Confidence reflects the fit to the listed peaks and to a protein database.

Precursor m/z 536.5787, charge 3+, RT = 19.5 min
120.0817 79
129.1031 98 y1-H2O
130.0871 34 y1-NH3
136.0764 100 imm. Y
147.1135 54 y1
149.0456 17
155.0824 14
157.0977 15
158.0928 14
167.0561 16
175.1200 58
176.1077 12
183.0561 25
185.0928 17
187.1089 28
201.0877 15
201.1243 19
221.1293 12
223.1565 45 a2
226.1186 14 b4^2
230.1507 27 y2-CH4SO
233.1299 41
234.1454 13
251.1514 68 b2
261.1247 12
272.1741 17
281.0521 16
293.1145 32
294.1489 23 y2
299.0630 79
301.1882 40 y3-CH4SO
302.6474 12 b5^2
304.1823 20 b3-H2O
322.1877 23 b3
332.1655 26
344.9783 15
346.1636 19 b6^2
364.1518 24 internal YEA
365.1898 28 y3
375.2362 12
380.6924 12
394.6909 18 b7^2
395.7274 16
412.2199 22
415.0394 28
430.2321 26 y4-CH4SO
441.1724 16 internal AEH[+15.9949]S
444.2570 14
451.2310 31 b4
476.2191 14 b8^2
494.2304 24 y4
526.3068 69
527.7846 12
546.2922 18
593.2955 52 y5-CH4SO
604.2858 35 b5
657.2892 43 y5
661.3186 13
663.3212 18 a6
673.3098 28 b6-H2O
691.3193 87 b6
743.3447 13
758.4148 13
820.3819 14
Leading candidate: HLAEH[+15.9949]SPYYEAM[+15.9949]K
Confidence in the match: 90%
Alternatives: nothing close
Mods: oxidation on H5 and oxidation on M12; Elemental formula: C71H102N18O23S; Theoretical neutral mass: 1606.7086 Da; Matched intensity: 55%; Cleavages seen: 11 of 12; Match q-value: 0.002; Protein match: Heat shock protein 75 kDa, mitochondrial (TRAP1, Q12931); Order not shown by the fragments: H1-L2

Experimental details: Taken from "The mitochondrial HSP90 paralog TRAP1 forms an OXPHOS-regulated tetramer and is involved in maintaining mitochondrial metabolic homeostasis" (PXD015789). Derived from Homo sapiens. Recorded for this sample: strain: HEK293T; material: mitochondrial lysate pull-down; treatment: bait: TRAP1 wild type. The proteins were cleaved with trypsin. Spectra from Q Exactive, fragmentation method HCD.